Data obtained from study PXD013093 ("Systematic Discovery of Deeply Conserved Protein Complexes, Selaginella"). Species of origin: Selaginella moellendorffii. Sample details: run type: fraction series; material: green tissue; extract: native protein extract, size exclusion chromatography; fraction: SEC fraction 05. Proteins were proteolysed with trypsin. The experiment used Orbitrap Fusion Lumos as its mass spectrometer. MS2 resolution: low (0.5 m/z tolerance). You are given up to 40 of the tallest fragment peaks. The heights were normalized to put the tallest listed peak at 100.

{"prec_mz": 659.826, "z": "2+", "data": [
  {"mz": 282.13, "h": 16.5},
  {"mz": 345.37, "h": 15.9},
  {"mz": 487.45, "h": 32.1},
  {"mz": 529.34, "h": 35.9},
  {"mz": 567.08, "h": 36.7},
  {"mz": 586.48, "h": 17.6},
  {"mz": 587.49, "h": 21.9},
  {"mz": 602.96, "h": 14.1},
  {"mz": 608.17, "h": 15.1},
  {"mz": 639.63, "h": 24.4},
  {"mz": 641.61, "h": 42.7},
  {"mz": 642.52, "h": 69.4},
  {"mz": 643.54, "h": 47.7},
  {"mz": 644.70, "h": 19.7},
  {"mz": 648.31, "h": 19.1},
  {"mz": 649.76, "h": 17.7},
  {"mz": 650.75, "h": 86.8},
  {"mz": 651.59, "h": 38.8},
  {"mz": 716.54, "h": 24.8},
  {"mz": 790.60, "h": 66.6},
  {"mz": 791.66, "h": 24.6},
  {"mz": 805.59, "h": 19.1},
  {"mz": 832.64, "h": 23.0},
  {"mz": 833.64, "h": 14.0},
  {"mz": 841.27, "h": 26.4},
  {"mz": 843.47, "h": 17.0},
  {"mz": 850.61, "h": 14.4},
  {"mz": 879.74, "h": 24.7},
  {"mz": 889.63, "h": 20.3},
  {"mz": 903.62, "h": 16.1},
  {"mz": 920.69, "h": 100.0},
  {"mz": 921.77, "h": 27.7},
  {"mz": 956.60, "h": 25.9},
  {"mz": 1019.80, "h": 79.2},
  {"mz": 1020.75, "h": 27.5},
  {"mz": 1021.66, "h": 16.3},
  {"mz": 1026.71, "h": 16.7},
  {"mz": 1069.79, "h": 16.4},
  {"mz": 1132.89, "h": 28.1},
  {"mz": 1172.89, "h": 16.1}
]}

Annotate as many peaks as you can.
mz,ion
487.45,y4
529.34,b5
586.48,y5
643.54,y6
644.70,y6 M+1
650.75,p-H2O++
716.54,b7-NH3
790.60,y7
791.66,y7 M+1
832.64,b8
833.64,b8 M+1
889.63,y8
903.62,b9

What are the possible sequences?
DGEQVFGVAHIF [99%]

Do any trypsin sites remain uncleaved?
None present.

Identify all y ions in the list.
y4, y5, y6, y7 and y8.

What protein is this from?
40S ribosomal protein S14 (SELMODRAFT_183051, D8SVD4), residues 23 to 34.